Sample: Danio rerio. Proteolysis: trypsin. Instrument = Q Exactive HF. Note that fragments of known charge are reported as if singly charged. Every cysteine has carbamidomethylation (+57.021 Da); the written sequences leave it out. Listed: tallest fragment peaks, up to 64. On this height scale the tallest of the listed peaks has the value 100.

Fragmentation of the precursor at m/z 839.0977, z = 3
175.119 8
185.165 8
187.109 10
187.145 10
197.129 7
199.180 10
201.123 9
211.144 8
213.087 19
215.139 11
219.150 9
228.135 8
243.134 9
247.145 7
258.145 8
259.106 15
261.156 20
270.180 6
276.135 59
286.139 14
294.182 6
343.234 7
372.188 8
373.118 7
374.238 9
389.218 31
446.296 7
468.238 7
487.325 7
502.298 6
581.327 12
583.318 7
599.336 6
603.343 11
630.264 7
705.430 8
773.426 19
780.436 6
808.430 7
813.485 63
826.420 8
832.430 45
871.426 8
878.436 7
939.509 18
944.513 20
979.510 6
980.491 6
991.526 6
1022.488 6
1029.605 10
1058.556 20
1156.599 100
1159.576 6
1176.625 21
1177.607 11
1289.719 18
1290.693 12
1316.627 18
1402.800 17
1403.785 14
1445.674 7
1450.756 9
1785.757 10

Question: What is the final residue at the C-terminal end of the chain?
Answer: Lysine (K)

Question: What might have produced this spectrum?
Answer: N[Deamidated]GLVTIGSTLLECPDMPLTLQNK
Match probability: 0.95

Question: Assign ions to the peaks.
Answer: 261.156 y2 | 389.218 y3 | 502.298 y4 | 603.343 y5 | 813.485 y7 | 944.513 y8 | 1156.599 y10 | 1316.627 y11 | 1445.674 y12 | 286.139 b3 | 599.336 b6 | 372.188 y3-NH3 | 878.436 y15-NH3++ | 468.238 b5-H2O | 581.327 b6-H2O | 826.420 b9-H2O | 939.509 b10-H2O | 258.145 a3 | 187.145 int TI-CO | 197.129 int TI-H2O | 201.123 int VT | 211.144 int PL | 213.087 int PD | 215.139 int TI | 243.134 int LE | 270.180 int GLV | 373.118 int CPD

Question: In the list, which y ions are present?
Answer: y2, y3, y4, y5, y7, y8, y10, y11 and y12.